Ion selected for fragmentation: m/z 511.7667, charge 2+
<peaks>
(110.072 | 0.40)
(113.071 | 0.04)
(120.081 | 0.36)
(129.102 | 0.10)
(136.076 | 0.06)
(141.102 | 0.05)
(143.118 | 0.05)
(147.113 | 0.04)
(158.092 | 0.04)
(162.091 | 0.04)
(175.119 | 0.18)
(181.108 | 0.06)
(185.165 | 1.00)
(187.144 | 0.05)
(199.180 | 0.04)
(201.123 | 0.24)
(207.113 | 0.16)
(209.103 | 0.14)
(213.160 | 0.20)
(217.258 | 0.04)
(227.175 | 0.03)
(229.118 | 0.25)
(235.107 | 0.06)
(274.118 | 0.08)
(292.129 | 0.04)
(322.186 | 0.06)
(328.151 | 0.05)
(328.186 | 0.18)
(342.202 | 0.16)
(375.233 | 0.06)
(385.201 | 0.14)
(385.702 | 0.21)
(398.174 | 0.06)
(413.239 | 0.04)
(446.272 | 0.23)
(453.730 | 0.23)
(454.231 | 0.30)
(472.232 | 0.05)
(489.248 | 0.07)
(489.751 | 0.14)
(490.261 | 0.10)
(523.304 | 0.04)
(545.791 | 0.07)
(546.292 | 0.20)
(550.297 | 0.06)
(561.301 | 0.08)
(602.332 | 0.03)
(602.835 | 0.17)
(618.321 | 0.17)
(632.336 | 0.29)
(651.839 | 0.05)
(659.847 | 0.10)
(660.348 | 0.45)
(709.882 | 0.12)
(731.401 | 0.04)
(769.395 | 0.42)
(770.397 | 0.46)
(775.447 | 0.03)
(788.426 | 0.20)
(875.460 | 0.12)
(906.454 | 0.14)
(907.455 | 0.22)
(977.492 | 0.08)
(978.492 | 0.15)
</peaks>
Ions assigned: 175.12 y1 +R, 375.23 y3 +LS, 490.26 y4 +D, 618.32 y5 +Q, 731.40 y6 +I, 788.43 y7 +G, 875.46 y8 +S, 235.11 b2 +FS, 292.13 b3 +G, 158.09 y1-NH3, 274.12 b3-H2O, 207.11 a2, 120.08 imm. F
Assignment: FSGIQDLSR (near certain, 98%)
Elemental formula: C44H71N13O15
Precursor mass error: -0.4 ppm
Share of listed intensity explained: 17%
Bonds covered: 7 of 8

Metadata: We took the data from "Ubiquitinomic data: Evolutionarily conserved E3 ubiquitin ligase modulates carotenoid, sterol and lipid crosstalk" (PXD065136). Sample organism: Phaffia rhodozyma. Sample details: strain: CBS 6938; genotype: wild type; material: cells; time: 12 h culture; extract: K-ε-GG ubiquitin remnant peptide enrichment. Cleavage enzyme: trypsin. Instrument and fragmentation method: Q Exactive HF-X, HCD.